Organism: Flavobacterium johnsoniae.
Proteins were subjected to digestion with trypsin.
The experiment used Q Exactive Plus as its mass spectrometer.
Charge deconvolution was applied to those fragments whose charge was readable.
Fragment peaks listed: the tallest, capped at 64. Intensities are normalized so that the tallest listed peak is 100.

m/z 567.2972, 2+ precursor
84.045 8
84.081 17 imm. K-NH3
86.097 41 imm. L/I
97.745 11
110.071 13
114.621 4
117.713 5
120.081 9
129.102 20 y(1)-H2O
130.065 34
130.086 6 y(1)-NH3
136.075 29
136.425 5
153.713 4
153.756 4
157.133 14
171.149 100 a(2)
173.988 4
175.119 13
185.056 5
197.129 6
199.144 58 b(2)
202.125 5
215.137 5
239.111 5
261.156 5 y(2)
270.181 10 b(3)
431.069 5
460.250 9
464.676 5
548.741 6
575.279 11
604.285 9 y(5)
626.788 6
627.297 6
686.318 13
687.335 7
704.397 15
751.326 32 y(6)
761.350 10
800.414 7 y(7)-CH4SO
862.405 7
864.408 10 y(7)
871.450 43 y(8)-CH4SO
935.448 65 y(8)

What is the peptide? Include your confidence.
VVALM(ox)DDLNK, probability 99%

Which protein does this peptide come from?
Chromosome partitioning protein ParA (BKM63_22040, A0A1J7CIU8), residues 86 to 95 (other genes whose proteins hold it: 1).